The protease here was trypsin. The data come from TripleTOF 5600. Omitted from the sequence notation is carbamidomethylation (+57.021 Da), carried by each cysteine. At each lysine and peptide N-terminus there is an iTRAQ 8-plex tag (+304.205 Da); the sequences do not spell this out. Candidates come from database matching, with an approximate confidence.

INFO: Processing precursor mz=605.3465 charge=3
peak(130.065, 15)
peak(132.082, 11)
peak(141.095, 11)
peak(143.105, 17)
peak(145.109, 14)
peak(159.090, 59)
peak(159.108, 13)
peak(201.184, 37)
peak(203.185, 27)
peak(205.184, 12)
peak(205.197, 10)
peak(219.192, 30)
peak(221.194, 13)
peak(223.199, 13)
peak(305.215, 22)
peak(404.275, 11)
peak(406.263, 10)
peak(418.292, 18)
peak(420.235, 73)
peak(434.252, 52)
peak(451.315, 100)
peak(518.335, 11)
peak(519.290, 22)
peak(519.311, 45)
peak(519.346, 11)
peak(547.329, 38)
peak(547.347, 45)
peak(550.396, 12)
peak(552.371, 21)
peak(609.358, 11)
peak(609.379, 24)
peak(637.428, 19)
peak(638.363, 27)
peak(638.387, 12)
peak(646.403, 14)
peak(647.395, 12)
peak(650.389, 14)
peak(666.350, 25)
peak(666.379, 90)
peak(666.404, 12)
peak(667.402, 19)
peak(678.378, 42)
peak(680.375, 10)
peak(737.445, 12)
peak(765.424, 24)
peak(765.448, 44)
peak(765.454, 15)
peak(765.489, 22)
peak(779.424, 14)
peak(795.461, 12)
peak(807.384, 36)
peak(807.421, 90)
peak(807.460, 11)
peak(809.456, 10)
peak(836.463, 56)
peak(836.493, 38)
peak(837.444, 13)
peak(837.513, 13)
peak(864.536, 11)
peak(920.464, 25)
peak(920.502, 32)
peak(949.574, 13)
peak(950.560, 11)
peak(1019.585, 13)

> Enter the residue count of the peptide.
Length: 10 residues.

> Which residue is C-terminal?
Lysine [K].

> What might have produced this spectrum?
{"ELMELVWGTK": "99%"}

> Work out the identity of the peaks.
159.090 immonium W | 406.263 a1 | 434.252 b1 | 451.315 y1 | 519.346 a2 | 547.347 b2 | 552.371 y2 | 609.379 y3 | 650.389 a3 | 678.378 b3 | 779.424 a4 | 795.461 y4 | 807.421 b4 | 920.502 b5 | 1019.585 b6

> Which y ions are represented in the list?
y1, y2, y3 and y4.

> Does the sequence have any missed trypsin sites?
It has none.

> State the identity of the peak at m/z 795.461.
m/z 795.461 = y4; the last 4 residues (WGTK), charge 1+.

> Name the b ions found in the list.
b1, b2, b3, b4, b5 and b6.